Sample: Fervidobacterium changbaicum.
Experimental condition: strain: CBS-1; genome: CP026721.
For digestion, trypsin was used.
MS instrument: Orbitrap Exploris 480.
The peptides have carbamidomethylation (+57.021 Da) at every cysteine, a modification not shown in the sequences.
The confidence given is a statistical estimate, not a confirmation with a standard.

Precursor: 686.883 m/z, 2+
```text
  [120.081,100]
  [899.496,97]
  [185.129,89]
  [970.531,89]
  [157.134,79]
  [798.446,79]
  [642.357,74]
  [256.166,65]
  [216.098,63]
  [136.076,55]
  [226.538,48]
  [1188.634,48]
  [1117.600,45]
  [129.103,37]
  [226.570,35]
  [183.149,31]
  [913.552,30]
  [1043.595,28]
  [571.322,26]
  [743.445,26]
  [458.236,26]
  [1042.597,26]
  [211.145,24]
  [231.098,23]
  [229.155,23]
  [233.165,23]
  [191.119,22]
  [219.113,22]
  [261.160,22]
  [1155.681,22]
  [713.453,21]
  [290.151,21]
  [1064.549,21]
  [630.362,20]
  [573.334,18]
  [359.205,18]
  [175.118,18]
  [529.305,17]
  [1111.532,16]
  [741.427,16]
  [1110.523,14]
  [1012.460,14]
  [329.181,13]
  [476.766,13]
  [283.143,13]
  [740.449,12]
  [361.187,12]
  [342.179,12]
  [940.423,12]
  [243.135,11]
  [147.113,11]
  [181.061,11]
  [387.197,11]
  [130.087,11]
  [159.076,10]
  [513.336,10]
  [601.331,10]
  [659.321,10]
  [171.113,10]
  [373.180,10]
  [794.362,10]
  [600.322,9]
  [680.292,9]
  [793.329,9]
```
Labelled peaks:
m/z 231.10: y2
m/z 387.20: y3
m/z 458.24: y4
m/z 571.32: y5
m/z 642.36: y6
m/z 741.43: y7
m/z 798.45: y8
m/z 899.50: y9
m/z 970.53: y10
m/z 1117.60: y11
m/z 1188.63: y12
m/z 185.13: b2
m/z 256.17: b3
m/z 476.77: y10-H2O^2
m/z 157.13: a2
m/z 159.08: TG internal
m/z 171.11: VA internal
m/z 191.12: AF-CO internal
m/z 219.11: AF internal
m/z 290.15: AFA internal
m/z 329.18: ATGV internal
m/z 120.08: imm. F
Best hit: AIAFATGVALARPD
Estimated confidence: 99%
Monoisotopic mass: 1371.7510 Da; Matched intensity: 53%; Protein: 2-oxoacid:ferredoxin oxidoreductase subunit beta (CBS1_03135, A0ABX5QQT6); Protein positions: 74-87; Species: Fervidobacterium changbaicum; Observed mass: 1371.751 Da